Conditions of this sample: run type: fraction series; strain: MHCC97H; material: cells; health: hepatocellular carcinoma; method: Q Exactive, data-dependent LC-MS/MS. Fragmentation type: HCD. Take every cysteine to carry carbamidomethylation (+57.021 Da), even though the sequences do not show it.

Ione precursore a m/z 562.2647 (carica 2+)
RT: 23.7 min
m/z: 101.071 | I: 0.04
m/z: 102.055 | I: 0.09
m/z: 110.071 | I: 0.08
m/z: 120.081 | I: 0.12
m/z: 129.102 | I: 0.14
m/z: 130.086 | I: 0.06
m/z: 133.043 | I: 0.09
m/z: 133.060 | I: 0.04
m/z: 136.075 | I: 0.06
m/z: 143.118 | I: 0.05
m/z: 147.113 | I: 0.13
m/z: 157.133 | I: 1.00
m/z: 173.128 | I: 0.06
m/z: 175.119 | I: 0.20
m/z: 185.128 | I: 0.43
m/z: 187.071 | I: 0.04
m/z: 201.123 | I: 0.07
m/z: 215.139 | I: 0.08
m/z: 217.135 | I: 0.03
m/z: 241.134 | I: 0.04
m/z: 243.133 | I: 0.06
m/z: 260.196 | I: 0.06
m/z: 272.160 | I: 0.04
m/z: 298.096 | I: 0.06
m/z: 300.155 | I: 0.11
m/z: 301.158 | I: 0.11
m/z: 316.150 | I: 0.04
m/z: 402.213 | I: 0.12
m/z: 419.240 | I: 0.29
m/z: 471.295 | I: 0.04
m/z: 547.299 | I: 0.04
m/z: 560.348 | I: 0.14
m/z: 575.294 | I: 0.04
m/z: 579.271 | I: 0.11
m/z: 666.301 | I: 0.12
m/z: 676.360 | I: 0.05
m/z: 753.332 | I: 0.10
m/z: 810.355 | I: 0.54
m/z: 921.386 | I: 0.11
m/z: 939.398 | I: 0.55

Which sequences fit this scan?
ALEGSSCPFR, probability 99%

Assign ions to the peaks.
102.055 = Imm-E, 120.081 = Imm-F, 133.043 = Imm-C(cam), 157.133 = a2, 175.119 = y1, 185.128 = b2, 187.071 = internal EG, 215.139 = internal LE-CO, 243.133 = internal LE, 300.155 = internal LEG, 402.213 = y3-NH3, 419.240 = y3, 579.271 = y4, 666.301 = y5, 753.332 = y6, 810.355 = y7, 921.386 = y8-H2O, 939.398 = y8

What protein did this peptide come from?
Heme oxygenase 2 (HMOX2, P30519), residues 276 to 285.

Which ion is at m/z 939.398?
m/z 939.398: y8, the last 8 residues (EGSSCPFR), charge 1+.